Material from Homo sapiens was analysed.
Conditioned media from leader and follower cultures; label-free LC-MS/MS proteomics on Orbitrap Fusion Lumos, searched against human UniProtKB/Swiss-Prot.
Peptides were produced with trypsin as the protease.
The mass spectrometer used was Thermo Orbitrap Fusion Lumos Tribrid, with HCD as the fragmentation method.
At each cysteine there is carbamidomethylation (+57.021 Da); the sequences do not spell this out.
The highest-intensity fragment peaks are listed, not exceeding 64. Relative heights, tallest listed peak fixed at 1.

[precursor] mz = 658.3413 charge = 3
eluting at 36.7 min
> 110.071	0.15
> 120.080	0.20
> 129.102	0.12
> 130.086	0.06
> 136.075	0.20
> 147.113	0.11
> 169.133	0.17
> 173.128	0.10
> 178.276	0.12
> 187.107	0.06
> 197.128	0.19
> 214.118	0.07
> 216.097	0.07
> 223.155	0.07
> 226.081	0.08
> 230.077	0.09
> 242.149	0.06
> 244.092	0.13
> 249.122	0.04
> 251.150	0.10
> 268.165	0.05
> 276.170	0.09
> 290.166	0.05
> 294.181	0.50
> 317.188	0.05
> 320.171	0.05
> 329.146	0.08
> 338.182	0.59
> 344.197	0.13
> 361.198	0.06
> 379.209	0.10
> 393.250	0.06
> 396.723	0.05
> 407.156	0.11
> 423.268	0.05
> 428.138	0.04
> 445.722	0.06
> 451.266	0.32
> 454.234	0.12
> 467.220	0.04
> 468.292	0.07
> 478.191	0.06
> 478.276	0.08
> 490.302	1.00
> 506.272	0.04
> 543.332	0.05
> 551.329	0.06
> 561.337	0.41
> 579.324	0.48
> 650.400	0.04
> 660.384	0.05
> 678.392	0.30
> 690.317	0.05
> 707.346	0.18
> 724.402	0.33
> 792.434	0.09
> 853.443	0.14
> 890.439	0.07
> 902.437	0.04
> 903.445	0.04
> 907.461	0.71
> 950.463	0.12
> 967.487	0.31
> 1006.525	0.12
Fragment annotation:
m/z 110.071: immonium H
m/z 120.080: immonium F
m/z 129.102: y1-H2O
m/z 130.086: y1-NH3
m/z 136.075: immonium Y
m/z 147.113: y1
m/z 173.128: a2
m/z 197.128: y3 2+
m/z 214.118: internal VN
m/z 216.097: internal NE-CO
m/z 223.155: internal HI-CO
m/z 226.081: internal NE-H2O
m/z 230.077: internal ND
m/z 242.149: internal IQ
m/z 244.092: internal NE
m/z 251.150: internal HI
m/z 268.165: internal APV
m/z 276.170: y2-H2O
m/z 290.166: b5 2+
m/z 294.181: y2
m/z 320.171: b3-H2O
m/z 329.146: internal VND
m/z 338.182: b3
m/z 344.197: internal PVF
m/z 379.209: internal HIQ
m/z 393.250: y3
m/z 396.723: b7 2+
m/z 407.156: internal NEY
m/z 423.268: a4
m/z 445.722: b8-NH3 2+
m/z 451.266: b4
m/z 454.234: b8 2+
m/z 478.191: internal NEYA
m/z 478.276: internal VHIQ
m/z 490.302: y4
m/z 551.329: a5
m/z 561.337: y5
m/z 579.324: b5
m/z 650.400: a6
m/z 660.384: b6-H2O
m/z 678.392: b6
m/z 724.402: y6
m/z 792.434: b7
m/z 853.443: y7
m/z 890.439: b8-NH3
m/z 907.461: b8
m/z 950.463: y8-NH3
m/z 967.487: y8
m/z 1006.525: b9
Candidates, best first:
  TVHIQVNDVNEYAPVFK	99%
Theoretical neutral mass: 1972.0054 Da
Precursor mass error: -1.7 ppm
Share of listed intensity explained: 89%
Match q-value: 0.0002
Protein: Calsyntenin-1 (CLSTN1, O94985)
Location: 149-165
Peptide ends: one end was not made by the enzyme